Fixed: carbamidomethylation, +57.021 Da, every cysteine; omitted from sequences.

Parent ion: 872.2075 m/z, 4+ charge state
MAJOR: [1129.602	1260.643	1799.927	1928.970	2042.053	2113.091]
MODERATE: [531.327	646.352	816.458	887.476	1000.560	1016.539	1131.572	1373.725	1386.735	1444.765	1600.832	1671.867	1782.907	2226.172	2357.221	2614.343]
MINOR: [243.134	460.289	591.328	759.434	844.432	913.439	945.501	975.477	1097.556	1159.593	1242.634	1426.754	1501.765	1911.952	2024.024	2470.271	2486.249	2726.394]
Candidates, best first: {"TALPHAPAQLEMLALEQAVDRVDAEGLDAAITR": "99%"}
Mods: none | Theoretical neutral mass: 3484.7984 Da | Precursor mass error: +0.7 ppm | Bonds covered: 21 of 32 | Species: Streptomyces rimosus | Observed mass: 3484.801 Da | Stretches of unproven order: T1-A6, P7-Q9, R21-V22, A30-R33
Fragment annotation:
  243.134 int(LE)
  460.289 y4
  531.327 y5
  591.328 b6
  646.352 y6
  759.434 y7
  816.458 y8
  887.476 b9
  945.501 y9
  1000.560 b10
  1016.539 y10
  1129.602 b11
  1131.572 y11
  1242.634 b12-H2O
  1260.643 b12
  1373.725 b13
  1386.735 y13
  1426.754 b14-H2O
  1444.765 b14
  1501.765 y14
  1600.832 y15
  1671.867 y16
  1782.907 y17-NH3
  1799.927 y17
  1911.952 y18-NH3
  1928.970 y18
  2042.053 y19
  2113.091 y20
  2226.172 y21
  2357.221 y22
  2470.271 b23
  2486.249 y23

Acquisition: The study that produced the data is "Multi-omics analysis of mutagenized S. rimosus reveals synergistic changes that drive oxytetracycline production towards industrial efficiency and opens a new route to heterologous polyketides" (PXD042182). Biological source: Streptomyces rimosus subsp. rimosus. The sample: material: cells. The digesting enzyme was trypsin. The experiment used Q Exactive HF as its mass spectrometer. Peaks come from MaxQuant's processed lists, in which most multiply charged fragments are given as 1+.